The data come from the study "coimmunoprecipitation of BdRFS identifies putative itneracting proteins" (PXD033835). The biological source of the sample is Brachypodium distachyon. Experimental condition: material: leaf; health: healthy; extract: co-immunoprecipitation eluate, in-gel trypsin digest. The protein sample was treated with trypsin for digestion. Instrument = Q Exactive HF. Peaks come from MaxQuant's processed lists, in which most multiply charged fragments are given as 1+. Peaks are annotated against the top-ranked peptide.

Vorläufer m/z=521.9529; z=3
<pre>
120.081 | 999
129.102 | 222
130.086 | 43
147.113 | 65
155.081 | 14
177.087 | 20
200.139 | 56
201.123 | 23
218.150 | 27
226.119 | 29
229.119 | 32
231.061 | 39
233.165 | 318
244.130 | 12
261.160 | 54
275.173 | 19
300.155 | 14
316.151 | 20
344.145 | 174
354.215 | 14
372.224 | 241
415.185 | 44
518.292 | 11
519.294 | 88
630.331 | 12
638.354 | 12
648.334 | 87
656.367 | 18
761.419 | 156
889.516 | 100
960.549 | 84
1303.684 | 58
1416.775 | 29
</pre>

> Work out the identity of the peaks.
147.113 y1; 218.150 y2; 275.173 y3; 372.224 y4; 519.294 y5; 648.334 y6; 761.419 y7; 889.516 y8; 960.549 y9; 1303.684 y12; 1416.775 y13; 261.160 b2; 129.102 y1-H2O; 130.086 y1-NH3; 200.139 y2-H2O; 201.123 y2-NH3; 354.215 y4-H2O; 630.331 y6-H2O; 233.165 a2; 155.081 internal PG; 226.119 internal PGA; 229.119 internal LD; 231.061 internal DD; 300.155 internal DLA; 344.145 internal LDD; 415.185 internal DDLA; 120.081 imm. F

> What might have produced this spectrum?
1) FLDDLAKIEFPGAK: 0.99

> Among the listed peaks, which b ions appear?
b2.